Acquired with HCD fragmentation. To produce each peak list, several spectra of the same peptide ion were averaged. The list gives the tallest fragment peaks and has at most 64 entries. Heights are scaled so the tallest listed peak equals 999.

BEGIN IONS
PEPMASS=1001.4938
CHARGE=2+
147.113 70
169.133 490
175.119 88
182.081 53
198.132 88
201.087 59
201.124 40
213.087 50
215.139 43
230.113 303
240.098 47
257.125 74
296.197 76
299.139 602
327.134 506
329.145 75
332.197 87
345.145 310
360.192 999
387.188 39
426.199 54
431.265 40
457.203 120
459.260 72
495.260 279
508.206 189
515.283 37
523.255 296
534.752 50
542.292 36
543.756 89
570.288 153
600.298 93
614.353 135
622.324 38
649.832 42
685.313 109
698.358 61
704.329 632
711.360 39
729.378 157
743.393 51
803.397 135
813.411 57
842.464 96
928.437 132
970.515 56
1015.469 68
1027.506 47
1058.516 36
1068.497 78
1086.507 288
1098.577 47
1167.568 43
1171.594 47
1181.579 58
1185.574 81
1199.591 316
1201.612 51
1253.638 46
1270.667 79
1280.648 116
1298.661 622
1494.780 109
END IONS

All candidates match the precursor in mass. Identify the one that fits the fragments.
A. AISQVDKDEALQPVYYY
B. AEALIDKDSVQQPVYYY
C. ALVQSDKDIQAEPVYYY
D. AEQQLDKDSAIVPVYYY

D.

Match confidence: 99%
Fragment assignments: PVY internal (360.19) | y5+ (704.33) | b12+ (1298.66) | y2-H2O+ (327.13) | b11+ (1199.59) | y2+ (345.15) | PVYY internal (523.26) | b10+ (1086.51) | y3+ (508.21) | b5+ (570.29) | y6+ (803.40) | b8+ (928.44) | b4+ (457.20) | b12-H2O+ (1280.65) | b14+ (1494.78) | b6+ (685.31) | b11++ (600.30) | b10++ (543.76) | a12+ (1270.67) | b10-H2O+ (1068.50) | VPV internal (296.20) | b3+ (329.15) | QQ internal (257.13) | VPVY internal (459.26) | b9+ (1015.47) | b13++ (698.36) | b2+ (201.09) | b11-H2O+ (1181.58) | b7+ (813.41) | VYY internal (426.20) | y1+ (182.08) | b10-H2O++ (534.75) | a11+ (1171.59) | b12++ (649.83) | DSAI internal (387.19) | a10+ (1058.52) | a5+ (542.29)